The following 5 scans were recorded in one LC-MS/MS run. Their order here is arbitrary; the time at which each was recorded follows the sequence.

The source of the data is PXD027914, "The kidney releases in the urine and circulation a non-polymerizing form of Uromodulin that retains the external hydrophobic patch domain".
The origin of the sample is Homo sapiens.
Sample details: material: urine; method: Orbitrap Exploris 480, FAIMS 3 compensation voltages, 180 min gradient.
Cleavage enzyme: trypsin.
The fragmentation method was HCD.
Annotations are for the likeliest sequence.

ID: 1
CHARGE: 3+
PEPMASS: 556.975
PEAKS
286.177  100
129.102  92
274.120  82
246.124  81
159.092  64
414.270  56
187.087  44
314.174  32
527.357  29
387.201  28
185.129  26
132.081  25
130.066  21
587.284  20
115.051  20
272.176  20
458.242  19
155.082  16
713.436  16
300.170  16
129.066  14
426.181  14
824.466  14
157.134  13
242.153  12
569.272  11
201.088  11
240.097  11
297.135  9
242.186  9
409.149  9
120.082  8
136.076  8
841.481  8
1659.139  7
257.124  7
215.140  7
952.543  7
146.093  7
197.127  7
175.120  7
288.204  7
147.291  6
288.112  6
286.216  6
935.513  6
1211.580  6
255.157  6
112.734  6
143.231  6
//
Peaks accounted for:
- y3 +PGL, 286.177
- y4 +K, 414.270
- y5 +L, 527.357
- y6 +W, 713.436
- b2 +SW, 274.120
- b3 +L, 387.201
- b4 +A, 458.242
- b5 +E, 587.284
- y7-17, 824.466
- b5-18, 569.272
- a2, 246.124
- int. PG, 155.082
- int. LA-28, 157.134
- int. LA, 185.129
- int. AE, 201.088
- int. LK, 242.186
- int. QQ, 257.124
- int. WL-28, 272.176
- int. WL, 300.170
- int. LAE, 314.174
- imm(W), 159.092
Best match: SWLAELQQWLKPGL
Reliability: confident, 99%
Also possible: n/a
RT: 166.9 min

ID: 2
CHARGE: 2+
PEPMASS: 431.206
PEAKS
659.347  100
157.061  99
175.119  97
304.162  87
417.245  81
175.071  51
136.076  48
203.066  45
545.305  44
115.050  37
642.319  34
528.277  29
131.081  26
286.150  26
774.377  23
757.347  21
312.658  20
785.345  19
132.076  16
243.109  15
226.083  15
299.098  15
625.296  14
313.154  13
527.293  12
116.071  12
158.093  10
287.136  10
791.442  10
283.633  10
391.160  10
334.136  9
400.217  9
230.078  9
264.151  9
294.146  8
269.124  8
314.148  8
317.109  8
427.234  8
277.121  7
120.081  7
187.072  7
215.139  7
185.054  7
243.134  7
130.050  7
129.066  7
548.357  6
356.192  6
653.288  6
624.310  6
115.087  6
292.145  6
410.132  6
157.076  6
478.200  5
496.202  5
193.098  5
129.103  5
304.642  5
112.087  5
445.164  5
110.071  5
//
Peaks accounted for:
- y1 +R, 175.119
- y2 +E, 304.162
- y3 +L, 417.245
- y4 +Q, 545.305
- y5 +N, 659.347
- y6 +D, 774.377
- b2 +SD, 203.066
- b3 +N, 317.109
- b4 +Q, 445.164
- y1-17, 158.093
- y2-18, 286.150
- y2-17, 287.136
- y3-17, 400.217
- y4-18, 527.293
- y4-17, 528.277
- y4-18(2+), 264.151
- y5-17, 642.319
- y6-17, 757.347
- b2-18, 185.054
- b3-18, 299.098
- a2, 175.071
- int. LE-28, 215.139
- int. DN, 230.078
- int. NQ, 243.109
- int. LE, 243.134
- int. NQL, 356.192
- imm(R-17), 112.087
Best match: SDNQLER
Reliability: confident, 99%
Also possible: n/a
RT: 46.2 min

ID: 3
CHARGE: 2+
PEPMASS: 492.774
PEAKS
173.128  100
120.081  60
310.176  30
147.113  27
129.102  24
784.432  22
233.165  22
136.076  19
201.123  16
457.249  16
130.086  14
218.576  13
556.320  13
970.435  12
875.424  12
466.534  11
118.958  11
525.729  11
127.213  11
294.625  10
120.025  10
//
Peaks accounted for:
- y1 +K, 147.113
- y2 +Y, 310.176
- y3 +F, 457.249
- y4 +V, 556.320
- y6 +ID, 784.432
- b2 +TV, 201.123
- y1-18, 129.102
- y1-17, 130.086
- a2, 173.128
- imm(F), 120.081
- imm(Y), 136.076
Best match: TVIDVFYK
Reliability: confident, 99%
Also possible: n/a
RT: 71.0 min

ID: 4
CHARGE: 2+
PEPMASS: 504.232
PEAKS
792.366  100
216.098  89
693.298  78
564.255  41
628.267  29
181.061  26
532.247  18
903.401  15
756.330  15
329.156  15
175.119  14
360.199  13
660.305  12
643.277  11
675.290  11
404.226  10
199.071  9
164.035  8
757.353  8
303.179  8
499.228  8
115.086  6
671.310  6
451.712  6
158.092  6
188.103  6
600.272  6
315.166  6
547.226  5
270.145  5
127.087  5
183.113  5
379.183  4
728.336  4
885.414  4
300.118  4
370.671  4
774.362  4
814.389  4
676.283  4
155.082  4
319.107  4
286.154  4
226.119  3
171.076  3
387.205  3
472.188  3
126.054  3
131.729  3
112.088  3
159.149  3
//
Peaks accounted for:
- y1 +R, 175.119
- y3 +GA, 303.179
- y4 +T, 404.226
- y5 +C[Carbamidomethyl], 564.255
- y6 +E, 693.298
- y7 +V, 792.366
- b2 +SQ, 216.098
- b3 +V, 315.166
- y1-17, 158.092
- y3-17, 286.154
- y5-17, 547.226
- y6-18, 675.290
- y7-18, 774.362
- y8-17, 903.401
- y8-18(2+), 451.712
- b2-17, 199.071
- a2, 188.103
- int. C[Carbamidomethyl]TG, 319.107
- imm(R-17), 112.088
Best match: SQVEC[Carbamidomethyl]TGAR
Reliability: confident, 99%
Also possible: n/a
RT: 12.9 min

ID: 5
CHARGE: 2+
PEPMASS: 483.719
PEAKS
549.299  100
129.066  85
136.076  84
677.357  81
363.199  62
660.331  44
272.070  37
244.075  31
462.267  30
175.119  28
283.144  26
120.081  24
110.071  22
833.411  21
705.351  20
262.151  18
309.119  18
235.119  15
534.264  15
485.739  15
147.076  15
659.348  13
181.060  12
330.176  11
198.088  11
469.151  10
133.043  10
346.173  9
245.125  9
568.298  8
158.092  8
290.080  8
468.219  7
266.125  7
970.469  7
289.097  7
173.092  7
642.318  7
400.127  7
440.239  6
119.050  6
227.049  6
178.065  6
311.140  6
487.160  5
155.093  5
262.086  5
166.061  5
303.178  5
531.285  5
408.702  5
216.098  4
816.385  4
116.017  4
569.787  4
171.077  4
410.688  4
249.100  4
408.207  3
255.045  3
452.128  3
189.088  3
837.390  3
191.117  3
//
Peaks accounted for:
- y1 +R, 175.119
- y2 +S, 262.151
- y3 +T, 363.199
- y4 +V, 462.267
- y5 +S, 549.299
- y6 +Q, 677.357
- y7 +C[Carbamidomethyl], 837.390
- b2 +EC[Carbamidomethyl], 290.080
- y1-17, 158.092
- y2-17, 245.125
- y3-17, 346.173
- y5-18, 531.285
- y6-18, 659.348
- y6-17, 660.331
- y6-18(2+), 330.176
- y7-17(2+), 410.688
- b2-18, 272.070
- b3-18, 400.127
- b4-18, 487.160
- a2, 262.086
- int. TS-18, 171.077
- int. TS, 189.088
- int. QS-18, 198.088
- int. QS, 216.098
- int. C[Carbamidomethyl]Q, 289.097
- imm(C(cam)), 133.043
Best match: EC[Carbamidomethyl]QSVTSR
Reliability: confident, 99%
Also possible: n/a
RT: 5.4 min